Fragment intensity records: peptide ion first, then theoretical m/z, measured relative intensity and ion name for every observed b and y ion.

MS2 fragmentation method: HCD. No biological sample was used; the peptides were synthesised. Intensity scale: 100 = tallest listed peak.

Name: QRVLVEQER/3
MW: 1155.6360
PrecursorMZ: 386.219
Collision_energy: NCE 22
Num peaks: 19
175.1190 10 y1+
192.6213 3 b3++
216.6137 2 y3++
249.1634 17 b4++
281.1350 4 y4++
285.1670 4 b2+
298.6976 8 b5++
304.1616 13 y2+
330.6692 7 y5++
363.2189 6 b6++
384.2354 25 b3+
432.2201 53 y3+
497.3195 100 b4+
514.7960 3 y8++
561.2627 95 y4+
596.3879 32 b5+
660.3311 24 y5+
725.4304 5 b6+
773.4152 1 y6+

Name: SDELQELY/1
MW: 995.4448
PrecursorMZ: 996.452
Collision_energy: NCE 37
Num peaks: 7
182.0812 8 y1+
203.0663 79 b2+
295.1652 3 y2+
332.1089 100 b3+
445.1929 18 b4+
573.2515 3 b5+
702.2941 3 b6+

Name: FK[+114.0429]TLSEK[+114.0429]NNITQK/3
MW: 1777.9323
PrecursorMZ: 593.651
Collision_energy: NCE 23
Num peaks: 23
147.1128 20 y1+
275.1714 10 y2+
376.2191 42 y3+
390.2136 27 b2+
480.2671 23 y7++
489.3031 13 y4+
491.2613 6 b3+
531.7825 22 b7++
544.7884 5 y8++
588.3044 100 y9++
588.8040 36 b8++
603.3461 19 y5+
604.3453 17 b4+
644.8464 12 y10++
645.8255 15 b9++
691.3774 10 b5+
695.3702 92 y11++
702.3675 34 b10++
717.3890 36 y6+
752.8914 15 b11++
816.4392 20 y12++
816.9207 24 b12++
820.4199 13 b6+

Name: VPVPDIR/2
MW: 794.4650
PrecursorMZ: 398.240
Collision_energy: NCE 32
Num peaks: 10
175.1190 6 y1+
197.1284 38 b2+
250.6450 10 y4++
288.2030 100 y2+
296.1969 2 b3+
348.7056 3 y6++
403.2299 3 y3+
500.2827 77 y4+
599.3511 15 y5+
696.4039 19 y6+

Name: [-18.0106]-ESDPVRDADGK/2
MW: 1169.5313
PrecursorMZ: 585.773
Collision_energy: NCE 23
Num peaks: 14
147.1128 4 y1+
204.1343 66 y2+
319.1612 2 y3+
390.1983 13 y4+
411.1510 1 b4+
429.2274 100 y8++
505.2253 1 y5+
510.2195 1 b5+
661.3264 2 y6+
666.3206 2 b6+
781.3475 8 b7+
852.3846 2 b8+
967.4116 43 b9+
1024.4330 4 b10+

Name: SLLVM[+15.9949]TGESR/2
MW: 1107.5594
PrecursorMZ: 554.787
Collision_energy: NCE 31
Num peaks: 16
175.1190 3 y1+
201.1234 74 b2+
262.1510 13 y2+
314.2074 55 b3+
348.6527 9 y6++
391.1936 3 y3+
398.1869 17 y7++
413.2758 6 b4+
448.2150 20 y4+
454.7289 17 y8++
511.2710 2 y9++
549.2627 49 y5+
560.3112 1 b5+
696.2981 100 y6+
795.3665 70 y7+
908.4506 43 y8+

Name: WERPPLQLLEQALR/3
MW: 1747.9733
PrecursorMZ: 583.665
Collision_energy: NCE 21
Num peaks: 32
175.1190 7 y1+
244.1530 2 y4++
288.2030 8 y2+
308.6743 4 y5++
316.1292 9 b2+
333.6715 2 b5++
359.2401 13 y3+
365.2163 17 y6++
390.2136 11 b6++
421.7584 13 y7++
454.2429 73 b7++
472.2303 5 b3+
485.7876 11 y8++
487.2987 31 y4+
510.7849 100 b8++
567.3269 59 b9++
616.3413 92 y5+
631.8482 25 b10++
639.3824 7 y11++
695.8775 8 b11++
717.4330 29 y12++
729.4254 54 y6+
731.3961 11 b12++
779.4199 15 b6+
781.9543 27 y13++
787.9381 3 b13++
842.5094 35 y7+
907.4785 19 b7+
970.5680 7 y8+
1020.5625 15 b8+
1133.6466 2 b9+
1262.6892 1 b10+

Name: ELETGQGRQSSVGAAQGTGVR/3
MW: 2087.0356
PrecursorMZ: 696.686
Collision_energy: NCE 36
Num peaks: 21
175.1190 27 y1+
243.1339 28 b2+
331.2088 9 y3+
372.1765 6 b3+
432.2565 10 y4+
489.2780 63 y5+
530.2457 6 b5+
617.3365 39 y6+
688.3737 42 y7+
715.8766 33 y15++
759.4108 26 y8+
779.9059 11 y16++
800.3897 12 b16++
808.4166 51 y17++
816.4323 100 y9+
858.9404 77 y18++
915.5007 16 y10+
923.4617 73 y19++
999.4854 5 b9+
1002.5327 9 y11+
1089.5647 8 y12+

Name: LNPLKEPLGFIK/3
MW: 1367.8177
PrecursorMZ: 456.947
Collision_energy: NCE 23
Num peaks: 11
147.1128 1 y1+
228.1343 28 b2+
337.7154 3 y6++
464.2867 5 y4+
466.2842 3 y8++
522.8262 2 y9++
571.3526 100 y10++
628.3741 7 y11++
674.4236 3 y6+
803.4662 1 y7+
931.5612 2 y8+